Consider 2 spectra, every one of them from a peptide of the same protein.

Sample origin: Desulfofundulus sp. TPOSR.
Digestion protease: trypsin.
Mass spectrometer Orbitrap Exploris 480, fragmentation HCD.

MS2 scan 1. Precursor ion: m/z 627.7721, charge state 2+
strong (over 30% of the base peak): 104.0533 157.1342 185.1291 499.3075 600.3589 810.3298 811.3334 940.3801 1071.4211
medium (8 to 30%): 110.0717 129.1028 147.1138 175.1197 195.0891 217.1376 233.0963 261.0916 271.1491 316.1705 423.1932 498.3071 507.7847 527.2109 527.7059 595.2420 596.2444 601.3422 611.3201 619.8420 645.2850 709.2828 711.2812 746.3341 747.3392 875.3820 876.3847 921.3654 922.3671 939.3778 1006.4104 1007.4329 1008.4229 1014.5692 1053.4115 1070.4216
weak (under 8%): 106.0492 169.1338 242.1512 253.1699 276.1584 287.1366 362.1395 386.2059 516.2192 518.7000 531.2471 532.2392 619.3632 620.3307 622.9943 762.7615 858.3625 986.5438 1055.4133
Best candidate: ALMETNGDM(+15.99)EK
Conf.: 0.99
Peak identities: 147.11: y1+, 276.16: y2+, 423.19: y3+, 595.24: y5+, 709.28: y6+, 810.33: y7+, 939.38: y8+, 1070.42: y9+, 185.13: b2+, 316.17: b3+, 129.10: y1-H2O+, 531.25: y5-CH4SO+, 645.29: y6-CH4SO+, 746.33: y7-CH4SO+, 875.38: y8-CH4SO+, 921.37: y8-H2O+, 157.13: a2+, 362.14: int MET, 104.05: M immonium

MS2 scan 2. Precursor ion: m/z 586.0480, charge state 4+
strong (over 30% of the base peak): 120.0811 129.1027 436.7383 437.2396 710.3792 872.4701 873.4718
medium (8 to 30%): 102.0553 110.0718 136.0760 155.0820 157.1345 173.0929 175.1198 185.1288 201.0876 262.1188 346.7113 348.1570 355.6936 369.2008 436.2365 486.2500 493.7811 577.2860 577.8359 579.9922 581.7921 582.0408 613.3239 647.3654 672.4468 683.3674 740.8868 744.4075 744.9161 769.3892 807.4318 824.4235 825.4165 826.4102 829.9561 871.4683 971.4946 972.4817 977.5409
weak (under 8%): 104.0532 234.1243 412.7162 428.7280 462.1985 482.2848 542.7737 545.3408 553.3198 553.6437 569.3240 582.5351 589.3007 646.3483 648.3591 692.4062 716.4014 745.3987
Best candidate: KALM(+15.99)ETNGDMEKAVDFLREK
Conf.: 0.99
Peak identities: 545.34: y4+, 692.41: y5+, 346.71: y5++, 807.43: y6+, 977.54: y8+, 553.32: y9++, 683.37: y11++, 740.89: y12++, 769.39: y13++, 826.41: y14++, 589.30: b5+, 129.10: y1-H2O+, 581.79: parent-NH3++++, 102.06: E immonium, 104.05: M immonium, 120.08: F immonium, 582.04: parent-NH3++++ iso1

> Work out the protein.
Elongation factor Ts (tsf, A0A1M6B2X9, Desulfofundulus thermosubterraneus).

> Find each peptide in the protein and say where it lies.
KALMETNGDMEKAVDFLREK (25-44), ALMETNGDMEK (26-36).

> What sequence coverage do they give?
20 of 217 residues (9%).